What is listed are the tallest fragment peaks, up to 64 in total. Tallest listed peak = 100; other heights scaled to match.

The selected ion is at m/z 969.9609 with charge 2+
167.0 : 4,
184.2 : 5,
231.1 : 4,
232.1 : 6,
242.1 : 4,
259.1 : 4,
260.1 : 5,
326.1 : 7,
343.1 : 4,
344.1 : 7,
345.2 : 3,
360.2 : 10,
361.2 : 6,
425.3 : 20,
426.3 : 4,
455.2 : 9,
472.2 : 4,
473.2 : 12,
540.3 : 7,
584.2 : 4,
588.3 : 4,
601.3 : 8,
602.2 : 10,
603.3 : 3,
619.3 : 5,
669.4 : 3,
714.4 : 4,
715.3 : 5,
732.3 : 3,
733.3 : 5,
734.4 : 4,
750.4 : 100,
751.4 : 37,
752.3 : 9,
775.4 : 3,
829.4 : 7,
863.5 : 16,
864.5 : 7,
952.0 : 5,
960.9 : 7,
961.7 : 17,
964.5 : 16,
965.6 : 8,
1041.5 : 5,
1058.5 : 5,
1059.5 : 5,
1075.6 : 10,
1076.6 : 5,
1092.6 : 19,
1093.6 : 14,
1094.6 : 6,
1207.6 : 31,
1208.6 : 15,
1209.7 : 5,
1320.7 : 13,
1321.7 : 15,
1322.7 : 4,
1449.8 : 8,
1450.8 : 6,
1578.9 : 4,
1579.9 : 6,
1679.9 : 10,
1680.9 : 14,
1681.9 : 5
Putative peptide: QMTEELDQTIPLDYSR
P(correct): 99%
Could also be: nothing close
Modified residues: none | Formula: C82H131N21O31S | Theoretical neutral mass: 1937.9041 Da | Share of listed intensity explained: 72% | Backbone bonds with an ion: 11 of 15 | Precursor neutral mass: 1937.907 Da
Assigned peaks: y3 at 425.3; y4 at 540.3; y6 at 750.4; y7 at 863.5; y8 at 964.5; y9 at 1092.6; y10 at 1207.6; y11 at 1320.7; y12 at 1449.8; y13 at 1578.9; y14 at 1679.9; b2 at 260.1; b3 at 361.2; b5 at 619.3; y6-NH3 at 733.3; y9-NH3 at 1075.6; b2-H2O at 242.1; b3-H2O at 343.1; b3-NH3 at 344.1; b4-H2O at 472.2; b4-NH3 at 473.2; b5-H2O at 601.3; b5-NH3 at 602.2; b6-H2O at 714.4; b6-NH3 at 715.3; b7-H2O at 829.4; b9-H2O at 1058.5; a2 at 232.1; y3 M+1 at 426.3; b5-NH3 M+1 at 603.3; y6 M+1 at 751.4; y7 M+1 at 864.5; y8 M+1 at 965.6; y9 M+1 at 1093.6; y10 M+1 at 1208.6; y12 M+1 at 1450.8

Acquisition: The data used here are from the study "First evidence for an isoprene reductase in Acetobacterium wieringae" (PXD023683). Conditions of this sample: organism: enrichment culture (Acetobacterium wieringae and Comamonas sp.); material: cells; medium: H2/bicarbonate minimal medium; treatment: no isoprene; time: 10 days. The protein sample was treated with trypsin for digestion. Instrument = Orbitrap Fusion Lumos; fragmentation = HCD. Fragment tolerance: 0.5 m/z.